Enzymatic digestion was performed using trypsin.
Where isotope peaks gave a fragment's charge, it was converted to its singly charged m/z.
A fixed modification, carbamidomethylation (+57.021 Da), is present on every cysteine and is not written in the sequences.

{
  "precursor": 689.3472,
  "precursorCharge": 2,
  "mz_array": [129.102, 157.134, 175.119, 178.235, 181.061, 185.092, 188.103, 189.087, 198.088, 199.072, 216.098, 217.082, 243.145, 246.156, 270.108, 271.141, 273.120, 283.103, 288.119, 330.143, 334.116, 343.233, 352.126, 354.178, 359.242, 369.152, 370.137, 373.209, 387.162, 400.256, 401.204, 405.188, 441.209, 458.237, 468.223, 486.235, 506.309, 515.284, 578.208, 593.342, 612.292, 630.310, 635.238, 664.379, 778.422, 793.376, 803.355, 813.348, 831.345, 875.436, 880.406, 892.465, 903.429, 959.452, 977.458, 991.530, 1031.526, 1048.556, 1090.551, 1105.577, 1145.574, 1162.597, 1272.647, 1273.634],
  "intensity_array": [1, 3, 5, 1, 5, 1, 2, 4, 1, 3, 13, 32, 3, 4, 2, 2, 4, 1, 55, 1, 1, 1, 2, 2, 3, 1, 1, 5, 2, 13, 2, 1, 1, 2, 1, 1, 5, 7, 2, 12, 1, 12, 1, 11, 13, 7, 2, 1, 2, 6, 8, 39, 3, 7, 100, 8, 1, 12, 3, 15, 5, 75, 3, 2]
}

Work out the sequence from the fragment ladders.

Since the precursor at m/z 689.3472 has charge 2+, its neutral mass is 1376.680 Da.

y series, C-terminal residue first, counted from water plus a proton (19.018):
y1 175.119: +156.101 = R
y2 246.156: +71.037 = A
y3 359.242: +113.086 = L/I
y4 506.309: +147.067 = F
y5 593.342: +87.033 = S
y6 664.379: +71.037 = A
y7 778.422: +114.043 = N
y8 892.465: +114.043 = N
y9 991.530: +99.065 = V
y10 1048.556: +57.026 = G
y11 1105.577: +57.021 = G
y12 1162.597: +57.020 = G
Last y -> MH+ (whole peptide): 215.09 = a gap, perhaps N + T, or Q + S

Stepping through the b ions from the N-terminus, beginning from a proton (1.007):
b2 216.098: +215.091 = a gap, perhaps N + T, or Q + S
b3 273.120: +57.022 = G
b4 330.143: +57.023 = G
b5 387.162: +57.019 = G
b6 486.235: +99.073 = V

Together the steps give {215.091}GGGVNNASFLAR, with each open stretch written as its mass. L stands for leucine or isoleucine, which have the same mass.

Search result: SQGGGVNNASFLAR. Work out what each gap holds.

215.091 Da is SQ, whose residues add up to 215.091.
Its calculated mass is 1376.680 Da, and the precursor gives 1376.680.

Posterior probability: 0.99
Peaks accounted for: 175.119 [y1], 246.156 [y2], 359.242 [y3], 506.309 [y4], 593.342 [y5], 664.379 [y6], 778.422 [y7], 892.465 [y8], 991.530 [y9], 1048.556 [y10], 1105.577 [y11], 1162.597 [y12], 216.098 [b2], 273.120 [b3], 330.143 [b4], 387.162 [b5], 486.235 [b6], 875.436 [y8-NH3], 1031.526 [y10-NH3], 1145.574 [y12-NH3], 1272.647 [y13-H2O], 1273.634 [y13-NH3], 198.088 [b2-H2O], 199.072 [b2-NH3], 369.152 [b5-H2O], 370.137 [b5-NH3], 468.223 [b6-H2O], 188.103 [a2], 458.237 [a6], 271.141 [int GVN]